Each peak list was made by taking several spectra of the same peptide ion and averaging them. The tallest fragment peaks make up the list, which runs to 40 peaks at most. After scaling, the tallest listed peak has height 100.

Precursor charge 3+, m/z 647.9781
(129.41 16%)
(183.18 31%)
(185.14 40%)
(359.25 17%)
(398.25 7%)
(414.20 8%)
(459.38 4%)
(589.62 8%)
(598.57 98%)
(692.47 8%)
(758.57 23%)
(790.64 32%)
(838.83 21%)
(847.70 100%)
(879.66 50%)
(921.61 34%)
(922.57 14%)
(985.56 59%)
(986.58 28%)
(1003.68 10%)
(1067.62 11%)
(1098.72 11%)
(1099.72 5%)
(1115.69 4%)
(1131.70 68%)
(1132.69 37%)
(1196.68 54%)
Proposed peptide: AINDEGM(+15.99)PIYQRPFM(+15.99)K (prob. 90%)
PTMs: oxidation on M7 and oxidation on M15 | Calculated monoisotopic mass: 1940.9125 Da | Bonds covered: 5 of 15 | Order not shown by the fragments: A1-I2, N3-D4, E5-M7, Y10-K16
Assignments: 985.56 = y7, 1098.72 = y8, 598.57 = y9 2+, 879.66 = y14 2+, 185.14 = b2, 414.20 = b4, 589.62 = y9-H2O 2+ or y9-NH3 2+, 986.58 = y7 isotope, 1099.72 = y8 isotope

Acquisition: Material from Zea mays was analysed. The peptide ions were fragmented by HCD. The fragment scans are low resolution (about ±0.5 m/z).